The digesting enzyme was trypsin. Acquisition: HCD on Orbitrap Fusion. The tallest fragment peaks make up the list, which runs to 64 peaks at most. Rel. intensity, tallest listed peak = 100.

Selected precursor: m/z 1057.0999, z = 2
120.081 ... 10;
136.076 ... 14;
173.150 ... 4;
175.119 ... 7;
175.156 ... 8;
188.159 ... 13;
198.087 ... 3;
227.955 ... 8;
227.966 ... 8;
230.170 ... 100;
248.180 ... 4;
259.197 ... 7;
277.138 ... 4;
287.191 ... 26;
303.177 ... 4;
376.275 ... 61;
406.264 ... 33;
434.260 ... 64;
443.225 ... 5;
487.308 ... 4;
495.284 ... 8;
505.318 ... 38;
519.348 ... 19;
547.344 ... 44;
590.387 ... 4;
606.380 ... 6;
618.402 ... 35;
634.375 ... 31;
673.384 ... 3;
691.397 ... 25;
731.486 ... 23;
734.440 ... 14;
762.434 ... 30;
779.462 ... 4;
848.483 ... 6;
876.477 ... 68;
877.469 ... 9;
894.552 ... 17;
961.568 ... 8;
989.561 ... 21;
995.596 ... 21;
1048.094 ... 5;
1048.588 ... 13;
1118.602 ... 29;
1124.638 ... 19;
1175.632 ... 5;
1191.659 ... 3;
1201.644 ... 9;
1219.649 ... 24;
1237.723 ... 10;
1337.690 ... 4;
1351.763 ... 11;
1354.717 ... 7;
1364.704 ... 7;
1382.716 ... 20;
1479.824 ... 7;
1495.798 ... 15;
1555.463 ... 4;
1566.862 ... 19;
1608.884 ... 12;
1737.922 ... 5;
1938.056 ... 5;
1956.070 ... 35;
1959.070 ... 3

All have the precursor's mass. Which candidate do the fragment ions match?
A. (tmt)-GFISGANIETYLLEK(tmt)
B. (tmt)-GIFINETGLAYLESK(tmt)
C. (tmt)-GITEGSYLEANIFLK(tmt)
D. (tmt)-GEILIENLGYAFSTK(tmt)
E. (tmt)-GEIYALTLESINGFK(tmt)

A = (tmt)-GFISGANIETYLLEK(tmt). b and y ion matches: 25 for A, 5 for B, 4 for C, 3 for D and 4 for E.

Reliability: near certain, 99%
Explained peaks:
376.275	y1+
505.318	y2+
618.402	y3+
731.486	y4+
894.552	y5+
995.596	y6+
1124.638	y7+
1237.723	y8+
1351.763	y9+
1479.824	y11+
1566.862	y12+
287.191	b1+
434.260	b2+
547.344	b3+
634.375	b4+
691.397	b5+
762.434	b6+
876.477	b7+
989.561	b8+
1118.602	b9+
1219.649	b10+
1382.716	b11+
1495.798	b12+
1608.884	b13+
1737.922	b14+
487.308	y2-H2O+
673.384	b5-H2O+
1201.644	b10-H2O+
1364.704	b11-H2O+
259.197	a1+
406.264	a2+
519.348	a3+
606.380	a4+
734.440	a6+
848.483	a7+
961.568	a8+
1191.659	a10+
1354.717	a11+
1048.094	precursor-H2O++
1048.588	precursor-NH3++
120.081	imm F
136.076	imm Y
230.170	cleaved tag